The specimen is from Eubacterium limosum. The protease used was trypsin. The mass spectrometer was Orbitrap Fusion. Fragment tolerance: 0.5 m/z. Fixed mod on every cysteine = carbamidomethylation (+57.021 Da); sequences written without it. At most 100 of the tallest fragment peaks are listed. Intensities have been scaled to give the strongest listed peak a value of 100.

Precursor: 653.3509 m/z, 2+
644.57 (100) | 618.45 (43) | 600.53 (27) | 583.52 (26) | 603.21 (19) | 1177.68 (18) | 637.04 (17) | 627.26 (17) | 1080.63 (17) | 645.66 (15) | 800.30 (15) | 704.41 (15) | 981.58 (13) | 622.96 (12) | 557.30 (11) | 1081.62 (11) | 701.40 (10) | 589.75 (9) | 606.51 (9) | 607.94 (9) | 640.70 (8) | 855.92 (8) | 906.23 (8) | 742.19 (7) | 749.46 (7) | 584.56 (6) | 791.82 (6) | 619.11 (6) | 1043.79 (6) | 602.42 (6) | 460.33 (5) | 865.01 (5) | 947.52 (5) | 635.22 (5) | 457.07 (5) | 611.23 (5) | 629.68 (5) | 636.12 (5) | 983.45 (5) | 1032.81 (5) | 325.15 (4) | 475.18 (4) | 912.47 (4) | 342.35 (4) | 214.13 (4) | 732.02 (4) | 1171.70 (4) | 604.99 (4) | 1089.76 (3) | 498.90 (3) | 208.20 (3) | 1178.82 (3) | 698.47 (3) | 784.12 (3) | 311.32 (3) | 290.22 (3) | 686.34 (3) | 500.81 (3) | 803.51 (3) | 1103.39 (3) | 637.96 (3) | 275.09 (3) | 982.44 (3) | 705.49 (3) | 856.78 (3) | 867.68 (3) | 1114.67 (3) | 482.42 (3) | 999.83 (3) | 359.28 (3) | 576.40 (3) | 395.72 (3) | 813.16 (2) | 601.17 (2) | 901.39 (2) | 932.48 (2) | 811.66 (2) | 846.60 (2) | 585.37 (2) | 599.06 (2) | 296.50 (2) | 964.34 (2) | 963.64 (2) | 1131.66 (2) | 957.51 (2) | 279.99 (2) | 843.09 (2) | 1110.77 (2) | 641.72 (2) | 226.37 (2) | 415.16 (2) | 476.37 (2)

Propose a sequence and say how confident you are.
KPVNYFPTPSR (0.99)

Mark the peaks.
| m/z | ion |
|---|---|
| 208.20 | b2-H2O+ |
| 359.28 | y3+ |
| 460.33 | y4+ |
| 557.30 | y5+ |
| 589.75 | y10++ |
| 602.42 | b5+ |
| 644.57 | prec-H2O++ |
| 686.34 | y6-H2O+ |
| 704.41 | y6+ |
| 705.49 | y6+ 13C |
| 749.46 | b6+ |
| 846.60 | b7+ |
| 947.52 | b8+ |
| 981.58 | y8+ |
| 982.44 | y8+ 13C |
| 1080.63 | y9+ |
| 1081.62 | y9+ 13C |
| 1114.67 | b10-NH3+ |
| 1131.66 | b10+ |
| 1177.68 | y10+ |
| 1178.82 | y10+ 13C |

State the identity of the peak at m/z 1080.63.
The peak at m/z 1080.63 belongs to y9+, i.e. the last 9 residues (VNYFPTPSR), charge 1+.

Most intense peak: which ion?
The ion observed at m/z 644.57 is prec-H2O++. It represents the whole peptide after loss of water.

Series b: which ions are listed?
b5, b6, b7, b8 and b10.

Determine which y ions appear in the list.
y3, y4, y5, y6, y8, y9 and y10.